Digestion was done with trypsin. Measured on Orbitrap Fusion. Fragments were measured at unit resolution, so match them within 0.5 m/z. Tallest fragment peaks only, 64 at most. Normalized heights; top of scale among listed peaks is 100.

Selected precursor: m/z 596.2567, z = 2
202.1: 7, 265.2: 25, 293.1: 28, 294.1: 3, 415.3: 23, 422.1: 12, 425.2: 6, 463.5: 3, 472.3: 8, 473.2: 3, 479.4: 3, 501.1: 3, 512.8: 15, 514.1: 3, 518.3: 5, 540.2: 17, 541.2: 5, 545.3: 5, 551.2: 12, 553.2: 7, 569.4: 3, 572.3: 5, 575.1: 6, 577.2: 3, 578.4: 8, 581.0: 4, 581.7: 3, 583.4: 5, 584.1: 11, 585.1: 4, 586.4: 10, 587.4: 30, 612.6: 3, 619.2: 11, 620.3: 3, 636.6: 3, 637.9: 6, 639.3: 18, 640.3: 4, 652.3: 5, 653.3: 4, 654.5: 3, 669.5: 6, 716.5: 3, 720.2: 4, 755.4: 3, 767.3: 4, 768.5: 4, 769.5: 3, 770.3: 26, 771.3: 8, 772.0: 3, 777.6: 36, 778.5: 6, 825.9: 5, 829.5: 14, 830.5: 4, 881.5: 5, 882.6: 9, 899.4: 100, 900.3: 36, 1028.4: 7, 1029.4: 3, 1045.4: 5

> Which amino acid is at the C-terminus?
K (lysine).

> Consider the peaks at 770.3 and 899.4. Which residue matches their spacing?
The observed gap, 129.1, agrees with the residue mass of glutamate (E), 129.0.

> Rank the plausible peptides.
YEEMVDFMK (0.99)

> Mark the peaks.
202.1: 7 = unknown, 265.2: 25 = a2, 293.1: 28 = b2, 294.1: 3 = unknown, 415.3: 23 = unknown, 422.1: 12 = b3, 425.2: 6 = y3, 463.5: 3 = unknown, 472.3: 8 = unknown, 473.2: 3 = unknown, 479.4: 3 = unknown, 501.1: 3 = unknown, 512.8: 15 = unknown, 514.1: 3 = unknown, 518.3: 5 = unknown, 540.2: 17 = y4, 541.2: 5 = y4 isotope, 545.3: 5 = unknown, 551.2: 12 = unknown, 553.2: 7 = b4, 569.4: 3 = unknown, 572.3: 5 = unknown, 575.1: 6 = unknown, 577.2: 3 = unknown, 578.4: 8 = unknown, 581.0: 4 = unknown, 581.7: 3 = unknown, 583.4: 5 = unknown, 584.1: 11 = unknown, 585.1: 4 = unknown, 586.4: 10 = unknown, 587.4: 30 = parent-18^2+, 612.6: 3 = unknown, 619.2: 11 = unknown, 620.3: 3 = unknown, 636.6: 3 = unknown, 637.9: 6 = unknown, 639.3: 18 = y5, 640.3: 4 = y5 isotope, 652.3: 5 = b5, 653.3: 4 = unknown, 654.5: 3 = unknown, 669.5: 6 = unknown, 716.5: 3 = unknown, 720.2: 4 = unknown, 755.4: 3 = unknown, 767.3: 4 = b6, 768.5: 4 = unknown, 769.5: 3 = unknown, 770.3: 26 = y6, 771.3: 8 = y6 isotope, 772.0: 3 = unknown, 777.6: 36 = unknown, 778.5: 6 = unknown, 825.9: 5 = unknown, 829.5: 14 = unknown, 830.5: 4 = unknown, 881.5: 5 = y7-18, 882.6: 9 = unknown, 899.4: 100 = y7, 900.3: 36 = y7 isotope, 1028.4: 7 = y8, 1029.4: 3 = y8 isotope, 1045.4: 5 = b8

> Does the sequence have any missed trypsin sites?
The peptide contains none.

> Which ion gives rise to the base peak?
The annotation at m/z 899.4 is y7, which stands for the last 7 residues (EMVDFMK), charge 1+.

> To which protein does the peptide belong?
14-3-3 domain-containing protein (KP509_31G032200, A0A8T2QWU1), residues 23 to 31.

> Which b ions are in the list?
b2, b3, b4, b5, b6 and b8.